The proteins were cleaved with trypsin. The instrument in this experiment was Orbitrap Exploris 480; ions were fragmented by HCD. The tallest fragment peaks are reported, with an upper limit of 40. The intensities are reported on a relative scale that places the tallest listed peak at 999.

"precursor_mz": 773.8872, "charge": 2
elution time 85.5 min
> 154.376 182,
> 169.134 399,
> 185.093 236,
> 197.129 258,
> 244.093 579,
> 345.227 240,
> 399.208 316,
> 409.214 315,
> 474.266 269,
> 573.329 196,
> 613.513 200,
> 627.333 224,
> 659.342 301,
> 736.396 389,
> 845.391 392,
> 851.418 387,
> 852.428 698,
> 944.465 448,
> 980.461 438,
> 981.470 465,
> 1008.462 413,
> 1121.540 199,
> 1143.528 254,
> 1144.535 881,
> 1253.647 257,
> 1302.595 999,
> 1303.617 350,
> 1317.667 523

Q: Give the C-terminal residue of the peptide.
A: The residue is arginine (R).

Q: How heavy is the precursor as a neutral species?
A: 1545.760 Da, where the mass equals 2 times (m/z − 1.00728).

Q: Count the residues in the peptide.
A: A total of 13 residues.

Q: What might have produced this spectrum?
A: QTPVLYAM(+15.99)LDHSR (confidence 99%)

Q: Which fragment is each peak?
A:
- y3, 399.208
- b4-NH3, 409.214
- y5, 627.333
- y11++, 659.342
- y7, 845.391
- y8-CH4SO, 944.465
- y8, 1008.462
- y9, 1121.540
- y11, 1317.667

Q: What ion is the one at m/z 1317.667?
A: The peak at m/z 1317.667 is assigned to y11, which represents the last 11 residues (PVLYAMLDHSR), charge 1+.

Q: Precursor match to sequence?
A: The computed m/z is 773.8878; the error is therefore -0.7 ppm.